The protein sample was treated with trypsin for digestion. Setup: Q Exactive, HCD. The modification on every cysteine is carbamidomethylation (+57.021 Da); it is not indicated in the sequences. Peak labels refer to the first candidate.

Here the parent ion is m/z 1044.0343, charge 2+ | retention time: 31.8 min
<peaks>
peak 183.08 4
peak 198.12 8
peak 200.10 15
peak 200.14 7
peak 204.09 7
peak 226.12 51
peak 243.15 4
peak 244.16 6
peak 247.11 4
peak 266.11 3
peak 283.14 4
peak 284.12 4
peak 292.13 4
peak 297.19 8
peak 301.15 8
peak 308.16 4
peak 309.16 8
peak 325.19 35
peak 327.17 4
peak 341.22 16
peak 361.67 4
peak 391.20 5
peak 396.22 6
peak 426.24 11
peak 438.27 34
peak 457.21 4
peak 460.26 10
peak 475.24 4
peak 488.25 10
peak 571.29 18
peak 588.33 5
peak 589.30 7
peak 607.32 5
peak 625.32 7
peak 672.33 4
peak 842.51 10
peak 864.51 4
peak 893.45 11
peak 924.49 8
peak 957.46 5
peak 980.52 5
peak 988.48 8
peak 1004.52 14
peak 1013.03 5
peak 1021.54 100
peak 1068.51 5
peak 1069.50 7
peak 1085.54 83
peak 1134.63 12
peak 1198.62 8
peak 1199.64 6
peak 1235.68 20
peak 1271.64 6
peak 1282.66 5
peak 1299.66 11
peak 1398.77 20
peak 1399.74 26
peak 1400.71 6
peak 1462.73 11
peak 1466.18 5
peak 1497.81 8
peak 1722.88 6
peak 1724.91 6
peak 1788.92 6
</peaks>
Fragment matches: b2-NH3+ = 183.08 | b2+ = 200.10 | b3-H2O+ = 283.14 | b3-NH3+ = 284.12 | b3+ = 301.15 | internal QTP-H2O = 309.16 | internal PQV = 325.19 | internal QTP = 327.17 | internal QVY = 391.20 | internal TPQV = 426.24 | b6-H2O+ = 607.32 | b6+ = 625.32 | y8-CH4SO+ = 924.49 | y8+ = 988.48 | y9-CH4SO+ = 1021.54 | y9-NH3+ = 1068.51 | y9+ = 1085.54 | y10-CH4SO+ = 1134.63 | y10+ = 1198.62 | y11-CH4SO+ = 1235.68 | y11-NH3+ = 1282.66 | y11+ = 1299.66 | y12+ = 1462.73
Candidates, best first:
1. AQTPQVYTIPPPREQM(+15.99)SK (high, 90%)
PTMs: oxidation on M16
Calculated monoisotopic mass: 2086.0517 Da
Precursor mass error: +1.1 ppm
Backbone bonds with an ion: 7 of 17
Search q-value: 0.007
Order not shown by the fragments: A1-Q2, P4-V6, P11-K18